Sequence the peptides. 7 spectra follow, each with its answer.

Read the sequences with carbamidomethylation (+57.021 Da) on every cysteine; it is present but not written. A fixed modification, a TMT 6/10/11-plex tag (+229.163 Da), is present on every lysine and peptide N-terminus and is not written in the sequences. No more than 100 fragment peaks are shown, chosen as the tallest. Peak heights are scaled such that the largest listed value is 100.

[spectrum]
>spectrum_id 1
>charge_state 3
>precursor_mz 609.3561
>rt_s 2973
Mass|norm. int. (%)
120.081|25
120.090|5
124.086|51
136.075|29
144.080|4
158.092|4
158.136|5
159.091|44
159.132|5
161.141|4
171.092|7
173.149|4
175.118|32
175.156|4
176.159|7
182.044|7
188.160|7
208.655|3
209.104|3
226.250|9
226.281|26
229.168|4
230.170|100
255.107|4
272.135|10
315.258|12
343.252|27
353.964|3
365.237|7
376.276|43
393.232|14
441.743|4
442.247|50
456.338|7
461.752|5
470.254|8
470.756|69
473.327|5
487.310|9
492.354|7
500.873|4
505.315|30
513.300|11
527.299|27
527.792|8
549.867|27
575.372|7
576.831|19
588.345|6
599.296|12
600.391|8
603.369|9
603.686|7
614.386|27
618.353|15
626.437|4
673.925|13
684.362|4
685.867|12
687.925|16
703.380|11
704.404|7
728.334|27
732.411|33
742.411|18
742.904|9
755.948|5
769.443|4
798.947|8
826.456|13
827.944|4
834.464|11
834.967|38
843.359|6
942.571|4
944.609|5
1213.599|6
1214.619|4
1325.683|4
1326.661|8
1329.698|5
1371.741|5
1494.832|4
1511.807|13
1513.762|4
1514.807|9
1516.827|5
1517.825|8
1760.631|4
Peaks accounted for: 175.118: y1 +R, 599.296: y4 +FYN, 728.334: y5 +E, 843.359: y6 +D, 685.867: y9(2+) +GLK, 742.411: y10(2+) +I, 343.252: b1 +I, 456.338: b2 +I, 626.437: b4 +GL, 492.354: b5(2+) +K, 549.867: b6(2+) +D, 614.386: b7(2+) +E, 687.925: b8(2+) +F, 769.443: b9(2+) +Y, 158.092: y1-NH3, 272.135: y2-NH3, 315.258: a1, 603.686: precursor-NH3(3+), 120.081: imm F, 136.075: imm Y, 230.170: intact tag
Putative IDs:
1. IIGLKDEFYNR - 99%

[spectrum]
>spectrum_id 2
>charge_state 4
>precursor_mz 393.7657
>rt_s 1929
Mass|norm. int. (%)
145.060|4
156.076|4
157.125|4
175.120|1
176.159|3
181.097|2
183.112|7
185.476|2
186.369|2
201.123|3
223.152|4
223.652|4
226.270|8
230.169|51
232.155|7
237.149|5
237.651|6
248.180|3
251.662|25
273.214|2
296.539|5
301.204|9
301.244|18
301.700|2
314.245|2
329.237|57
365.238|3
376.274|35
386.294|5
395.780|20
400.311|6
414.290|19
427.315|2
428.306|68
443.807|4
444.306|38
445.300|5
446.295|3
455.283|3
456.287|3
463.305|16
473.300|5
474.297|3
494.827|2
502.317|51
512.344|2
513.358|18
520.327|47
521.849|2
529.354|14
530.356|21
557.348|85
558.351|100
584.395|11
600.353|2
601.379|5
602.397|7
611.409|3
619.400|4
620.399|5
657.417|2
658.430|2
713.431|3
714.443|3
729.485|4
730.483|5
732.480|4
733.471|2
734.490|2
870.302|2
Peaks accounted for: 376.274: y1 +K, 395.780: y3(2+) +GK, 444.306: y4(2+) +P, 296.539: y4(3+), 494.827: y5(2+) +T, 301.204: b1 +A, 414.290: b2 +L, 513.358: b3 +V, 584.395: b4 +A, 273.214: a1, 386.294: a2, 230.169: intact tag
Putative IDs:
1. ALVATPGKK - 99%

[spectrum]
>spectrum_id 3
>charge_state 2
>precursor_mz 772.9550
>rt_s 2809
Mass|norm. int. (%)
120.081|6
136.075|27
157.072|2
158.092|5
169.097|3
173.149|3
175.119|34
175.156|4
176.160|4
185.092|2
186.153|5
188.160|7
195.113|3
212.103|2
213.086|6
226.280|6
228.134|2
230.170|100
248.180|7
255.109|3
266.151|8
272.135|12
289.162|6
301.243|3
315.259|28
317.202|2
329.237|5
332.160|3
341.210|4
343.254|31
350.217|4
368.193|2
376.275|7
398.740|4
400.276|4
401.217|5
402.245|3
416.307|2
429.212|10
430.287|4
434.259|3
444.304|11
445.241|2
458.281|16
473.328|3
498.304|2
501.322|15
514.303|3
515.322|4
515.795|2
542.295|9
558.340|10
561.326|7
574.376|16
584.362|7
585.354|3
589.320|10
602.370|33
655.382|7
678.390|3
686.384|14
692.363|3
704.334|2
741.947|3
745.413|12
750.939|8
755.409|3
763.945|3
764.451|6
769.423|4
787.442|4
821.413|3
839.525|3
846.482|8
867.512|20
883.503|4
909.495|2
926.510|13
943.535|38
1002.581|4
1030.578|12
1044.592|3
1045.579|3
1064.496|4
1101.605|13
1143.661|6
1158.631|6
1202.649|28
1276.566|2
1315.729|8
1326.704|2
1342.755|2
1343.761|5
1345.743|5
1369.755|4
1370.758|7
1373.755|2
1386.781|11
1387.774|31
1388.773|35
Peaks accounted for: 175.119: y1 +R, 289.162: y2 +N, 402.245: y3 +I, 678.390: y5 +YL, 846.482: y7 +PA, 943.535: y8 +P, 1101.605: y10 +GT, 1202.649: y11 +T, 343.254: b1 +L, 444.304: b2 +T, 501.322: b3 +G, 602.370: b4 +T, 867.512: b7 +PPA, 1030.578: b8 +Y, 1143.661: b9 +L, 158.092: y1-NH3, 272.135: y2-NH3, 498.304: y4-NH3, 926.510: y8-NH3, 542.295: y10-H2O(2+), 584.362: b4-H2O, 315.259: a1, 416.307: a2, 473.328: a3, 574.376: a4, 1002.581: a8, 763.945: precursor-H2O(2+), 169.097: PA internal, 195.113: PP internal, 228.134: IN internal, 266.151: PPA internal, 332.160: PAY internal, 429.212: PPAY internal, 445.241: PAYL internal, 655.382: PPAYLI internal, 136.075: imm Y, 230.170: intact tag
Putative IDs:
1. LTGTPPAYLINR - 99%

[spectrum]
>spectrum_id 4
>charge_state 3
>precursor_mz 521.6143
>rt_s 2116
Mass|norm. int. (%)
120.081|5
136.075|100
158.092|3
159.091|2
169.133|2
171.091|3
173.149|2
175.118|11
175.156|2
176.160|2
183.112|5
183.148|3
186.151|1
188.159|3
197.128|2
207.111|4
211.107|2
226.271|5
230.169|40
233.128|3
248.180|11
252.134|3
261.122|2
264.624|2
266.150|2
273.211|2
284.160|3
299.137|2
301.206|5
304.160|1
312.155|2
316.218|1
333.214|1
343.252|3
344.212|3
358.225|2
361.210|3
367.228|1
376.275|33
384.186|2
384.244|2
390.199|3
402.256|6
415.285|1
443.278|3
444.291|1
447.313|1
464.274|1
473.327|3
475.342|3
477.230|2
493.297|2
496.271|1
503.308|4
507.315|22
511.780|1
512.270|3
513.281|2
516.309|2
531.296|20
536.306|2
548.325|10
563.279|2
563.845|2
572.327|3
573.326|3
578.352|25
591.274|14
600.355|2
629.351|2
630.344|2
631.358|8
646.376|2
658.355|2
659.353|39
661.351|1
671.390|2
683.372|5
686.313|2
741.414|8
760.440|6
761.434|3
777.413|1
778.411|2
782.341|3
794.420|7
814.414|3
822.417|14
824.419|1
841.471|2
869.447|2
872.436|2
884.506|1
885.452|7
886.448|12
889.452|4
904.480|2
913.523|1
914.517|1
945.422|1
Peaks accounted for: 376.275: y1 +K, 507.315: y2 +M, 578.352: y3 +A, 741.414: y4 +Y, 904.480: y5 +Y, 301.206: b1 +A, 402.256: b2 +T, 531.296: b3 +E, 659.353: b4 +Q, 822.417: b5 +Y, 384.244: b2-H2O, 513.281: b3-H2O, 273.211: a1, 631.358: a4, 794.420: a5, 136.075: imm Y, 230.169: intact tag
Putative IDs:
1. ATEQYYAMK - 99%

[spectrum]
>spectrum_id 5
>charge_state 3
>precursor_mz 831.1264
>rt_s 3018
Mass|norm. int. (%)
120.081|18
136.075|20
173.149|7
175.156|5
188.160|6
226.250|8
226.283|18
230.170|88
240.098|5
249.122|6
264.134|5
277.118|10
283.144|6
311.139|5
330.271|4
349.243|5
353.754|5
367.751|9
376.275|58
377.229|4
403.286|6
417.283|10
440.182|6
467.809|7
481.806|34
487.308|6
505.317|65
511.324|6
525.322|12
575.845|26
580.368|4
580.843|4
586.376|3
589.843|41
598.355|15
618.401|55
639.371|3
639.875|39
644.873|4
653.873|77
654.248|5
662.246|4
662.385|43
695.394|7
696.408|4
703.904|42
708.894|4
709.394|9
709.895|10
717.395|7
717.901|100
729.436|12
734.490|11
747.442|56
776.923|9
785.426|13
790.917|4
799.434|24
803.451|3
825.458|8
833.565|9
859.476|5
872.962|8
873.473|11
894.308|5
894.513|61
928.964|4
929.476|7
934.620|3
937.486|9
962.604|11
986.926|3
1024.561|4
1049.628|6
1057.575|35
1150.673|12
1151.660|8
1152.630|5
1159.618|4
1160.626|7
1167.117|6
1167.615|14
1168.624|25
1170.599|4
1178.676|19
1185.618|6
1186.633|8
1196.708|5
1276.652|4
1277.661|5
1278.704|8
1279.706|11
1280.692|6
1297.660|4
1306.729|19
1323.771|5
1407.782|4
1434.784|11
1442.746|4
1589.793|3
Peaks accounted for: 376.275: y1 +K, 505.317: y2 +E, 618.401: y3 +I, 747.442: y4 +E, 894.513: y5 +F, 1057.575: y6 +Y, 1185.618: y7 +Q, 1442.746: y9 +EQ, 734.490: b2 +FK, 367.751: b2(2+), 833.565: b3 +V, 417.283: b3(2+), 962.604: b4 +E, 481.806: b4(2+), 1049.628: b5 +S, 525.322: b5(2+), 1178.676: b6 +E, 589.843: b6(2+), 1306.729: b7 +Q, 653.873: b7(2+), 1434.784: b8 +Q, 717.901: b8(2+), 799.434: b9(2+) +Y, 872.962: b10(2+) +F, 937.486: b11(2+) +E, 487.308: y2-H2O, 729.436: y4-H2O, 1167.615: y7-H2O, 580.843: b6-H2O(2+), 644.873: b7-H2O(2+), 708.894: b8-H2O(2+), 709.394: b8-NH3(2+), 790.917: b9-NH3(2+), 928.964: b11-NH3(2+), 349.243: a1, 825.458: precursor-NH3(3+), 249.122: FE-CO internal, 277.118: FE internal, 283.144: YF-CO internal, 311.139: YF internal, 440.182: YFE internal, 586.376: KVE internal, 120.081: imm F, 136.075: imm Y, 230.170: intact tag, 709.895: b8-NH3(2+) isotope
Putative IDs:
1. FKVESEQQYFEIEK - 99%

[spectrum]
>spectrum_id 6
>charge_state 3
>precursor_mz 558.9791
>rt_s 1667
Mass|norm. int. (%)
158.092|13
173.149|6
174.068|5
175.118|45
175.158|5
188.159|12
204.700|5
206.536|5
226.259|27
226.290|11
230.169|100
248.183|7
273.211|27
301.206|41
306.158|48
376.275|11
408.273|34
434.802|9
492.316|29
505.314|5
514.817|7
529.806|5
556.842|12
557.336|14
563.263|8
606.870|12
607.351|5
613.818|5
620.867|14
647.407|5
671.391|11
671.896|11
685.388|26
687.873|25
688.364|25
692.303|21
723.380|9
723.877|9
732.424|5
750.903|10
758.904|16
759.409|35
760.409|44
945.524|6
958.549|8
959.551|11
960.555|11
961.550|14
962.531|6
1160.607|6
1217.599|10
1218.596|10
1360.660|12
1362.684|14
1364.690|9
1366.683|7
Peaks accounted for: 175.118: y1 +R, 306.158: y2 +M, 563.263: y4 +QE, 692.303: y5 +E, 687.873: y9(2+), 301.206: b1 +A, 434.802: b4(2+) +PLK, 492.316: b5(2+) +D, 556.842: b6(2+) +E, 620.867: b7(2+) +Q, 685.388: b8(2+) +E, 750.903: b9(2+) +M, 158.092: y1-NH3, 273.211: a1, 230.169: intact tag
Putative IDs:
1. APLKDEQEMR - 99%

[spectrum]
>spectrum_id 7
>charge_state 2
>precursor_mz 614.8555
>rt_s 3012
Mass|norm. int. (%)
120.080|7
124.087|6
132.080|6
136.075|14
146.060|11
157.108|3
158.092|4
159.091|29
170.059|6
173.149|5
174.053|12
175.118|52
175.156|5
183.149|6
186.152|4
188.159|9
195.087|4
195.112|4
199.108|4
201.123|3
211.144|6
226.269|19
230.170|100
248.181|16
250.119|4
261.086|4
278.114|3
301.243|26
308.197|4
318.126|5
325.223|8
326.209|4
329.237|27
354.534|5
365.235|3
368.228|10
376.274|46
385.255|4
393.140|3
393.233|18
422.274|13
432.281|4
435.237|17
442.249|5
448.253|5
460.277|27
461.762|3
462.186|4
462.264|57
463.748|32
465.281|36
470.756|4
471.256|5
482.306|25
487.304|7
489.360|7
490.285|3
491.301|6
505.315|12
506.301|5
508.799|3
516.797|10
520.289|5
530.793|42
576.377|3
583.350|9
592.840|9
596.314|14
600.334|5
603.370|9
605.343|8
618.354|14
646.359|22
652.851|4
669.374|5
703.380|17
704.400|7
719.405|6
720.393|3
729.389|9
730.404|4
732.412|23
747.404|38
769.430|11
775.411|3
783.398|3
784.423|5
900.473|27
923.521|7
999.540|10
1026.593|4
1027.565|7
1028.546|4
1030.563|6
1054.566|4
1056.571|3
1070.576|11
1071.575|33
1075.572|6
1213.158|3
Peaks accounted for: 175.118: y1 +R, 385.255: y3 +PL, 482.306: y4 +P, 583.350: y5 +T, 769.430: y6 +W, 900.473: y7 +M, 329.237: b1 +V, 460.277: b2 +M, 646.359: b3 +W, 747.404: b4 +T, 157.108: y1-H2O, 158.092: y1-NH3, 368.228: y3-NH3, 465.281: y4-NH3, 729.389: b4-H2O, 301.243: a1, 432.281: a2, 719.405: a4, 308.197: PPL internal, 159.091: imm W, 230.170: intact tag
Putative IDs:
1. VMWTPPLR - 99%

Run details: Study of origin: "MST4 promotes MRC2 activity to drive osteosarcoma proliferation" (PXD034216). Sample origin: Homo sapiens. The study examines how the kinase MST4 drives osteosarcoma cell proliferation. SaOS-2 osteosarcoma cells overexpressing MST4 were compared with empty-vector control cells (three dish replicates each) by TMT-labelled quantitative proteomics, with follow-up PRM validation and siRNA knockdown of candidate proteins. Experimental condition: strain: SaOS-2; material: osteosarcoma cells; tmt mix: MST4 overexpression and empty vector control, three replicates each. Enzymatic digestion was performed using trypsin. MS/MS on Orbitrap Fusion, fragmentation by HCD.